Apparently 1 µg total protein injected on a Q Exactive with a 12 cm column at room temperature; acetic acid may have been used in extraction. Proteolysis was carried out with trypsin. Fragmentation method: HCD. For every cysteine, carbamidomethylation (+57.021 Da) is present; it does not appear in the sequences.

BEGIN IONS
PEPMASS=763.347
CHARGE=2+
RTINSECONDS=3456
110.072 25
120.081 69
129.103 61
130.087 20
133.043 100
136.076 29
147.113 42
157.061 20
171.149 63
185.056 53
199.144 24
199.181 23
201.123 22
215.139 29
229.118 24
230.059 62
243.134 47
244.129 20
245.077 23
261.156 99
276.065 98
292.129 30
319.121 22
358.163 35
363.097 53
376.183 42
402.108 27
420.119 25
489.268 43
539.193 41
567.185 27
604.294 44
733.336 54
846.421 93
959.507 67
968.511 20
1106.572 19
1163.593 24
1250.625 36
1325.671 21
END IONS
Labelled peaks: 120.081 = imm(F), 129.103 = y1-H2O+, 130.087 = y1-NH3+, 133.043 = a1+, 147.113 = y1+, 201.123 = int DL-CO, 215.139 = int LE-CO, 229.118 = int DL, 243.134 = int LE, 244.129 = y2-NH3+, 245.077 = int ED, 261.156 = y2+, 276.065 = b2+, 292.129 = int SGF, 358.163 = y6-H2O++, 363.097 = b3+, 376.183 = y3+, 402.108 = b4-H2O+, 420.119 = b4+, 489.268 = y4+, 539.193 = a5+, 567.185 = b5+, 604.294 = y5+, 733.336 = y6+, 846.421 = y7+, 959.507 = y8+, 1106.572 = y9+, 1163.593 = y10+, 1250.625 = y11+
Interpretation: CDSGFILEDLDNK
Match probability: 0.99
Elemental formula: C64H100N16O25S | Calculated monoisotopic mass: 1524.6766 Da | Backbone bonds with an ion: 11 of 12 | Neutral mass: 1524.679 Da